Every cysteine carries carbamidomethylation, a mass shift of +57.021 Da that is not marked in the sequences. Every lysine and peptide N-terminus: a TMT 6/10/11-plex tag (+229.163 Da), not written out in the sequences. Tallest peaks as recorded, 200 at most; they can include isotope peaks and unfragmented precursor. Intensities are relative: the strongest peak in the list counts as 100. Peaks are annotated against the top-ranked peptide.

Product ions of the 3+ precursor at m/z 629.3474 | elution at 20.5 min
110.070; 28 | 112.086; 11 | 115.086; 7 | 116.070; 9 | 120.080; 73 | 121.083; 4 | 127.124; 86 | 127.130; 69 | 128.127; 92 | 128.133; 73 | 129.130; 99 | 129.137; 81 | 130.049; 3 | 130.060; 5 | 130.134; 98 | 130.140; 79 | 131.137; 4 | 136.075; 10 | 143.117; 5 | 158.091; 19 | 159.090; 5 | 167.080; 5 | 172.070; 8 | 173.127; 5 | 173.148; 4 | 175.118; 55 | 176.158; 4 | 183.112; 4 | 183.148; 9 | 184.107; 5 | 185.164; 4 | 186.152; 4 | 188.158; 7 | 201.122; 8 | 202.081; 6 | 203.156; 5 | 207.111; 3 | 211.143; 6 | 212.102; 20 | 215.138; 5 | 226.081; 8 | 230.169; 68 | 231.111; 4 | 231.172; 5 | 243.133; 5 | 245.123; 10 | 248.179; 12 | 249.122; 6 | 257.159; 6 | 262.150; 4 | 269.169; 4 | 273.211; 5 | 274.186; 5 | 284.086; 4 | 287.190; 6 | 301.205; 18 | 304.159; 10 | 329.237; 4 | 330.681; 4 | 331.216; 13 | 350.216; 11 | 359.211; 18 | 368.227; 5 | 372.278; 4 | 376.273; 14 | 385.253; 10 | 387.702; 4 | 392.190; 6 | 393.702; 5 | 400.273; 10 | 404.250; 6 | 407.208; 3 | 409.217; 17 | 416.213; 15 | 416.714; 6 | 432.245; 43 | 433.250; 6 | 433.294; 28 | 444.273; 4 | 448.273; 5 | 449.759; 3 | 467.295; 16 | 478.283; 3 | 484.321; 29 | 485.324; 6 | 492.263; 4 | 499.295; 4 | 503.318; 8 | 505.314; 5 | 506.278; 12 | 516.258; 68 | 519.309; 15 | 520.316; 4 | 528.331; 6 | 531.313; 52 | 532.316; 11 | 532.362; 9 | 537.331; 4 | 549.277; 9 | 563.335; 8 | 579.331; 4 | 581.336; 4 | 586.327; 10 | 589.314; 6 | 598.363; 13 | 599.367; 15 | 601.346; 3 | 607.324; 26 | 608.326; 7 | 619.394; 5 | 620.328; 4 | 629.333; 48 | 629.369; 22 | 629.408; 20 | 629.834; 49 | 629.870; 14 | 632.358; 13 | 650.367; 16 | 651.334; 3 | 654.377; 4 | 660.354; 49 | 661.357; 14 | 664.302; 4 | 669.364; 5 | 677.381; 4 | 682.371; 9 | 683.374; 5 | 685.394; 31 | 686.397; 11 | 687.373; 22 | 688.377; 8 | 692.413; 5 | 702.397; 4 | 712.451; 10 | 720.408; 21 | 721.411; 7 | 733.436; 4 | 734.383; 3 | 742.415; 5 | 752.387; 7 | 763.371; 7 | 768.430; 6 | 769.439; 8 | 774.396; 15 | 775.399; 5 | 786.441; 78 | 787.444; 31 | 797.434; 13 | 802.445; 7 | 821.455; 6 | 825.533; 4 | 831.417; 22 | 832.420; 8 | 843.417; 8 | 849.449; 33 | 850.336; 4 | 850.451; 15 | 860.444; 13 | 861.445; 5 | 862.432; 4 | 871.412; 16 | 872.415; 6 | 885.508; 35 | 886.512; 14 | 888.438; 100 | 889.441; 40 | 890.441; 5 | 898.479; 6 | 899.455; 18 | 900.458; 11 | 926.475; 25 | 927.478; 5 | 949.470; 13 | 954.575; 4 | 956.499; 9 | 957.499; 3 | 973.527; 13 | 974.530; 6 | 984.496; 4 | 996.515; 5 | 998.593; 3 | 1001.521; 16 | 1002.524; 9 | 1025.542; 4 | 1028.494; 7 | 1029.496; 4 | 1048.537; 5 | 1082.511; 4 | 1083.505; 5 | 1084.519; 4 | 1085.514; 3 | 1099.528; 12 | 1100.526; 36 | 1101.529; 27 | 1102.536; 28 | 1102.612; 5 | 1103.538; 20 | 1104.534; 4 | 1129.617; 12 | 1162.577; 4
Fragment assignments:
mz,ion
274.19,y2
484.32,y4
598.36,y5
685.39,y6
786.44,y7
885.51,y8
998.59,y9
301.21,b1
432.25,b2
531.31,b3
660.35,b4
774.40,b5
831.42,b6
888.44,b7
1001.52,b8
257.16,y2-NH3
467.30,y4-NH3
581.34,y5-NH3
768.43,y7-H2O
519.31,y10-H2O++
669.36,y13-H2O++
871.41,b7-NH3
984.50,b8-NH3
273.21,a1
404.25,a2
503.32,a3
632.36,a4
860.44,a7
973.53,a8
112.09,immonium R-NH3
230.17,intact tag
127.12,reporter
127.13,reporter
128.13,reporter
128.13,reporter
129.13,reporter
129.14,reporter
130.13,reporter
130.14,reporter
131.14,reporter
231.17,intact tag 13C
433.25,b2 13C
485.32,y4 13C
532.32,b3 13C
661.36,b4 13C
686.40,y6 13C
775.40,b5 13C
787.44,y7 13C
832.42,b6 13C
861.45,a7 13C
872.42,b7-NH3 13C
886.51,y8 13C
889.44,b7 13C
890.44,b7 13C2
974.53,a8 13C
1002.52,b8 13C
Suggested sequence: AMVENGGLVTSNPLRV [near certain]
Modified residues: only the fixed ones
Precursor error: -4.8 ppm
Backbone bonds with an ion: 13 of 15
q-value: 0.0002
Neutral mass: 1885.020 Da
Order not shown by the fragments: P13-L14, R15-V16
Probable co-eluting peptide: EFTLEFSR, charge 2, m/z 629.33; its peaks: y1 175.12, y2 262.15, y3 409.22, b2 506.28, b3 607.32, b4 720.41, y6 752.39, b5 849.45, y7 899.46, b6 996.52

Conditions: The proteins were cleaved with trypsin. Acquired with HCD fragmentation.